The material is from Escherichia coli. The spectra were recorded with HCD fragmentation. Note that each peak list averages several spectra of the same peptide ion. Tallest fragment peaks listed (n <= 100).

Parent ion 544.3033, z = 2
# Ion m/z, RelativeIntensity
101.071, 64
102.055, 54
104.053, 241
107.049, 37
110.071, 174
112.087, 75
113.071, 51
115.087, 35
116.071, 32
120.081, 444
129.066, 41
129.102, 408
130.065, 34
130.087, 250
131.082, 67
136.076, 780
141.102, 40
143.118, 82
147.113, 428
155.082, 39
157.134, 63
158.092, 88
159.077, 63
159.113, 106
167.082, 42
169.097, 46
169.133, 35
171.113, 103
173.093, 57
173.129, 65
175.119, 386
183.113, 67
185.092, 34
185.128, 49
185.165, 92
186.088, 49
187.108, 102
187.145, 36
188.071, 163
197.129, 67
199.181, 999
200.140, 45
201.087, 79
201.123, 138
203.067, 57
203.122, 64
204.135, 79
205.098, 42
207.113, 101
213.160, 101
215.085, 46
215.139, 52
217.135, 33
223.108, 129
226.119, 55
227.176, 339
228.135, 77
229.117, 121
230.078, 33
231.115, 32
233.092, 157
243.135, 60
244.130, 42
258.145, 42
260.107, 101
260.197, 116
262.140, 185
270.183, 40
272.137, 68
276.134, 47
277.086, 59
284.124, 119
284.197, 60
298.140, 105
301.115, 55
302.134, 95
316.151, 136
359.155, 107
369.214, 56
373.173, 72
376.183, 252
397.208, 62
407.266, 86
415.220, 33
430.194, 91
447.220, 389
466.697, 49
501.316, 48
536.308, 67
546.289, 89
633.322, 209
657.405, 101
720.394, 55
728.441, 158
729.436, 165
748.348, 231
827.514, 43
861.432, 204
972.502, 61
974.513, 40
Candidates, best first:
  LLLDSVANDK (0.99)
Formula: C47H82N12O17
Cleavages seen: 9 of 9
Protein: Cytosol non-specific dipeptidase (pepD, P15288)
Location: 300-309
Organism: Escherichia coli
Assigned peaks: 129.102 (y1-H2O), 130.087 (y1-NH3), 147.113 (y1), 199.181 (a2), 227.176 (b2), 244.130 (y2-H2O), 258.145 (int. SVA), 262.140 (y2), 284.124 (int. DSV-H2O), 298.140 (int. LDS-H2O), 301.115 (int. AND), 302.134 (int. DSV), 316.151 (int. LDS), 359.155 (y3-NH3), 373.173 (int. DSVA), 376.183 (y3), 415.220 (int. LDSV), 430.194 (y4-NH3), 447.220 (y4), 546.289 (y5), 633.322 (y6), 748.348 (y7), 861.432 (y8), 974.513 (y9)